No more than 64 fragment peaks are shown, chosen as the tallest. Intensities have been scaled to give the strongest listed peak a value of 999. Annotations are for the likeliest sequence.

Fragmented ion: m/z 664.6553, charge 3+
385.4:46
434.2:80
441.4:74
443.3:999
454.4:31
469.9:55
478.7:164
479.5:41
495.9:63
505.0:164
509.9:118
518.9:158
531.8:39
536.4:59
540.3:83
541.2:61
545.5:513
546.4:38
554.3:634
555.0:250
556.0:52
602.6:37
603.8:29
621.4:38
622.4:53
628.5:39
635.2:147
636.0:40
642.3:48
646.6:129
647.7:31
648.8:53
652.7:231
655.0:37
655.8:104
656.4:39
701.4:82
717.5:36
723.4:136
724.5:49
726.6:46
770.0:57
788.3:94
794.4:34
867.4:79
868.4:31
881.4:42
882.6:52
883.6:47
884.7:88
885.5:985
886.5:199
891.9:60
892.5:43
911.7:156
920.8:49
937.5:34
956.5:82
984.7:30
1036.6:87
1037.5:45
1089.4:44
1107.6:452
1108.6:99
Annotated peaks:
ion	m/z
y6	701.4
y7	788.3
y8	885.5
y8++	443.3
y9	956.5
y12++	635.2
b8	723.4
b11	1036.6
b11++	518.9
b12	1107.6
b12++	554.3
b14++	646.6
b16++	770.0
y8-H2O	867.4
b11-H2O++	509.9
b12-H2O++	545.5
y18++ or b19-H2O++	911.7
b8 M+1	724.5
y8 M+1	886.5
b11 M+1	1037.5
b12 M+1	1108.6
Possible identities:
#1 VASVAHSAPSEAPSC(+57.02)SPFGK(+6.02) | 0.99
Mods: carbamidomethylation on C15 and a heavy SILAC label on K20; Calculated monoisotopic mass: 1990.9514 Da; Precursor error: -3.7 ppm; Share of listed intensity explained: 66%; Protein match: 55 kDa erythrocyte membrane protein (Mpp1, P70290); Location: 228-247; Neutral mass: 1990.944 Da

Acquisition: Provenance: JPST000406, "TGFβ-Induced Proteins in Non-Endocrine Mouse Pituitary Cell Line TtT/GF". Derived from Mus musculus. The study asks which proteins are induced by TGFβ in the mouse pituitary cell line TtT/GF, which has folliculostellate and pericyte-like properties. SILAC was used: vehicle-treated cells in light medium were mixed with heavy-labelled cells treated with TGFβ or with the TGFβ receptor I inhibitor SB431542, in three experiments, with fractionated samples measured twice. Sample details: strain: TtT/GF; material: cultured cells; silac mix: vehicle (light) and TGFβ (heavy); fraction: fraction 15. enzyme=trypsin. The spectra were recorded on LTQ Orbitrap. Expect fragment mass errors of up to 0.5 m/z.